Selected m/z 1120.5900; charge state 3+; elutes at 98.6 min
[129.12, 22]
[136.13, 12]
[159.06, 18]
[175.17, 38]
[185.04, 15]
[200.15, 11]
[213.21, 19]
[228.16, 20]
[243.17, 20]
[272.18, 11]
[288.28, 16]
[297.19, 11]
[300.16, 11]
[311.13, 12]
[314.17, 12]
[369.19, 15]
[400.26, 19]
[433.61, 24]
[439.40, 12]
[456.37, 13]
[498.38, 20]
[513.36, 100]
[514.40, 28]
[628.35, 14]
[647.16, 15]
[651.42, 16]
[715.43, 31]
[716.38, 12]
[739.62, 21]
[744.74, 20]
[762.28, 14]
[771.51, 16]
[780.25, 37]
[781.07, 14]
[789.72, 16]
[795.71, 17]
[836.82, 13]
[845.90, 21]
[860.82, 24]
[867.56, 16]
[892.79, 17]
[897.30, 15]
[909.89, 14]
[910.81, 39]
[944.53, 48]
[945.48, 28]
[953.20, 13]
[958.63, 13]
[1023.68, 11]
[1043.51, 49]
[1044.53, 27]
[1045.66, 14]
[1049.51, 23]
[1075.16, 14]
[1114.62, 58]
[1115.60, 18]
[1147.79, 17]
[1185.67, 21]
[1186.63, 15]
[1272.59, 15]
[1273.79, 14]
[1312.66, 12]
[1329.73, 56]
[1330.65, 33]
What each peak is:
- y1, 175.17
- b2, 213.21
- y2, 288.28
- y4, 456.37
- y5, 513.36
- y5 13C, 514.40
- y6, 628.35
- y7, 715.43
- y7 13C, 716.38
- y16^2+, 771.51
- b17-H2O^2+, 780.25
- y18^2+, 892.79
- y9, 944.53
- y9 13C, 945.48
- y10, 1043.51
- y10 13C, 1044.53
- y11, 1114.62
- y11 13C, 1115.60
- b12, 1147.79
- y12, 1185.67
- y12 13C, 1186.63
- y13, 1272.59
- y13 13C, 1273.79
- y14-NH3, 1312.66
- y14, 1329.73
- y14 13C, 1330.65
Best match: VLNNSLGVVHGGISASALELVGSAAVNDSDGPALR
Confidence in the match: confident, 99%
Chemical formula: C143H239N43O50
Theoretical neutral mass: 3358.7481 Da
Mass error: +0.0 ppm
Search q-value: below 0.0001
Neutral mass: 3358.748 Da

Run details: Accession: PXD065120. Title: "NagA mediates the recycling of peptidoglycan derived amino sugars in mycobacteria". The material is from Mycolicibacterium smegmatis. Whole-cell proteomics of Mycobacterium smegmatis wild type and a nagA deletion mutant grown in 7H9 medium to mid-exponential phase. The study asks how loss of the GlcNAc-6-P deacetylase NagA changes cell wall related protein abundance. Experimental condition: material: whole cells; medium: Middlebrook 7H9; time: mid-exponential phase (OD600 0.8); genotype: wild type. Proteolytic enzyme: trypsin. Acquisition was done on Orbitrap Fusion. Fragments were measured at unit resolution, so match them within 0.5 m/z.